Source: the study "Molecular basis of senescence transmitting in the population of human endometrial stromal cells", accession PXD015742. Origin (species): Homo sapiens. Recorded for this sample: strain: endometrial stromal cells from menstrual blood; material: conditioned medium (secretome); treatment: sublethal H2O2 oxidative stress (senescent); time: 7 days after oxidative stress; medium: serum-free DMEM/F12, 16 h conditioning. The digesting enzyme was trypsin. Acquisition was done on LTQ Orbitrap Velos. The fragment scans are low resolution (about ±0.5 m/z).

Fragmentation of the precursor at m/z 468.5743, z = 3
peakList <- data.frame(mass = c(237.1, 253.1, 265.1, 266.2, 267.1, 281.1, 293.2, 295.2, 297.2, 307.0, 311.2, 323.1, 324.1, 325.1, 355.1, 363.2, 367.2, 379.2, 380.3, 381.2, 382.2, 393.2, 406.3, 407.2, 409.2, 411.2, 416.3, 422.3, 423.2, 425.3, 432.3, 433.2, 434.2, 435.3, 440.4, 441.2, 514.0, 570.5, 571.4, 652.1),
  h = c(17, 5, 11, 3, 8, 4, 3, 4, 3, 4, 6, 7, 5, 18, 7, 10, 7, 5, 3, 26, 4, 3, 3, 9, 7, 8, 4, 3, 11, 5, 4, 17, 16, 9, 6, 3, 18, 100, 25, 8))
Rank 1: VSHGWLYEGLSR (0.98)
Modified residues: none
Formula: C64H94N18O18
Calculated mass: 1402.6993 Da
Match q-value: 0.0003
Source protein: Src-like-adapter 2 (SLA2, Q9H6Q3)
Protein positions: 90-101
What each peak is: b4-H2O or y6^2+ = 363.2, b4 = 381.2, b4 M+1 = 382.2, b7^2+ = 422.3, y4 = 432.3